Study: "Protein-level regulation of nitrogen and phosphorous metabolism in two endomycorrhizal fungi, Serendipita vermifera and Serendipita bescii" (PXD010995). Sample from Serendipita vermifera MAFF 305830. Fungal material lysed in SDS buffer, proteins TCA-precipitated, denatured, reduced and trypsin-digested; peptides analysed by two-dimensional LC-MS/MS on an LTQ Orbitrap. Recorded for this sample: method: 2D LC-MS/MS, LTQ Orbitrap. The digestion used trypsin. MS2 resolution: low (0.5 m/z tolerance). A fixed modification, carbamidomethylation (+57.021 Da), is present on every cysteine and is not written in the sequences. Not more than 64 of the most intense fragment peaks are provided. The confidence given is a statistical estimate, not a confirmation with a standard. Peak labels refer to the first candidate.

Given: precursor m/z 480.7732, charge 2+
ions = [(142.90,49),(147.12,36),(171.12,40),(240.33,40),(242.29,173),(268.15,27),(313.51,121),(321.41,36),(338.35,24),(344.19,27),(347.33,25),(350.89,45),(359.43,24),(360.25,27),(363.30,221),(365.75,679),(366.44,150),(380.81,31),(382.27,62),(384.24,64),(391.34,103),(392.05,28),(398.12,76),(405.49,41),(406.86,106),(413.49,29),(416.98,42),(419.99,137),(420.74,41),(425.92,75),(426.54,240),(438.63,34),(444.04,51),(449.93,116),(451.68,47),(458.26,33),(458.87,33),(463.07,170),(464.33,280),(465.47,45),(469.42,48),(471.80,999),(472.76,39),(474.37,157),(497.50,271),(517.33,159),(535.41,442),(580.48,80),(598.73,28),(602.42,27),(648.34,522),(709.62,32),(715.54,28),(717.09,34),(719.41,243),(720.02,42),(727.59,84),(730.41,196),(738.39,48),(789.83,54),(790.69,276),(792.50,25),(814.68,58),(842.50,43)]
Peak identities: y1 = 147.12, y3 = 363.30, y4 = 464.33, y5 = 535.41, y6 = 648.34, y7 = 719.41, y8 = 790.69, b2 = 171.12, b3 = 242.29, b4 = 313.51, b5 = 426.54, b6 = 497.50, b8 = 727.59, b9 = 814.68, y5-18 = 517.33, b7-18 = 580.48, b8-18 = 709.62, prec-18^2 = 471.80, y4 13C = 465.47
Peptide matches:
* GLAAIATESK (99%)
Mods: none
Formula: C41H73N11O15
Calculated mass: 959.5288 Da
Mass error: +3.2 ppm
Explained intensity: 57%
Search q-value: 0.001
From protein: Acetyltransferase component of pyruvate dehydrogenase complex (M408DRAFT_325806, A0A0C2XZW4)
Location: 341-350
Taxon: Serendipita vermifera